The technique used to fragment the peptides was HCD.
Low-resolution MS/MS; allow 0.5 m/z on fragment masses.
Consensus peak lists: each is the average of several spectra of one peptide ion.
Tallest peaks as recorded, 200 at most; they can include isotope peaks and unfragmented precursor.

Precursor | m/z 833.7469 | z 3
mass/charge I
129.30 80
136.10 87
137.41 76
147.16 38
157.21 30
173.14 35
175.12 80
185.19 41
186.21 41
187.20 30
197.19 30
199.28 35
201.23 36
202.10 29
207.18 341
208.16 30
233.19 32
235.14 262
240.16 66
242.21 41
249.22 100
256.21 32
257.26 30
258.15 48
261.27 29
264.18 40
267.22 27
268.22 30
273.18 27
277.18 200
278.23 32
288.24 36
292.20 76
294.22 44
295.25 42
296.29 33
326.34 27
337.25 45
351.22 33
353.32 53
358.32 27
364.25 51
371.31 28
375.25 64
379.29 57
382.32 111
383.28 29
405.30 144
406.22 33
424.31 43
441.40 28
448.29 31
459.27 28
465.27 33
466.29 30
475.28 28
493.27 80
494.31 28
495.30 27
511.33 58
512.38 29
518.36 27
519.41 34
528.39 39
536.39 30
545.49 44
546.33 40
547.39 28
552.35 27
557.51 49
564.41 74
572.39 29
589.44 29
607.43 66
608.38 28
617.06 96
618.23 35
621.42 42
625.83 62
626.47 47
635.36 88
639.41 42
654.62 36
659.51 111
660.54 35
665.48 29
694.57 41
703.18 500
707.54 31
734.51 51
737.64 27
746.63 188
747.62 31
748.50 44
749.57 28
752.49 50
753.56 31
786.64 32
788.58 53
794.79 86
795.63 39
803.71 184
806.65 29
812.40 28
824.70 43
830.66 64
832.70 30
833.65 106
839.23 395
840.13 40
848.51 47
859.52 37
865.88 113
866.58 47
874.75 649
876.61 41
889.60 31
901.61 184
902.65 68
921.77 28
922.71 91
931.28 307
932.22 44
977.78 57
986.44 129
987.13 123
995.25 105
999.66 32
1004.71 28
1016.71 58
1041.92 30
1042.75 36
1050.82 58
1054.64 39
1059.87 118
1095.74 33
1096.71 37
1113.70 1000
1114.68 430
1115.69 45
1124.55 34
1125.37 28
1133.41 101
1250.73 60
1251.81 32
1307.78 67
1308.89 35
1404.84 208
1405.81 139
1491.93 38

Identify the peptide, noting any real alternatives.
* SFFEQLAANSPGHPDLENGISLR (99%)

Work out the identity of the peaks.
y1-H2O = 157.21, y1 = 175.12, a2 = 207.18, b2 = 235.14, y2 = 288.24, b3-H2O = 364.25, y3 = 375.25, b3 = 382.32, b3 isotope = 383.28, b4-H2O = 493.27, b4-H2O isotope = 494.31, b4 = 511.33, y5 = 545.49, y11-H2O++ or b12-NH3++ = 617.06, b5 = 639.41, y6 = 659.51, y6 isotope = 660.54, y13++ = 703.18, y14++ = 746.63, b6 = 752.49, b6 isotope = 753.56, y7 = 788.58, y15++ = 803.71, y16++ = 839.23, y17++ = 874.75, y8 = 901.61, y8 isotope = 902.65, y18++ = 931.28, y19++ = 995.25, y9 = 1016.71, y20++ = 1059.87, y10 = 1113.70, y10 isotope = 1114.68, y21++ = 1133.41, y11 = 1250.73, y11 isotope = 1251.81, y12 = 1307.78, y12 isotope = 1308.89, y13 = 1404.84, y13 isotope = 1405.81, y14 = 1491.93

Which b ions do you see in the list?
b2, b3, b4, b5 and b6.

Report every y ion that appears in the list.
y1, y2, y3, y5, y6, y7, y8, y9, y10, y11, y12, y13, y14, y15, y16, y17, y18, y19, y20 and y21.

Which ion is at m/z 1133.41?
The ion at m/z 1133.41 is y21++, corresponding to the last 21 residues (FEQLAANSPGHPDLENGISLR), charge 2+.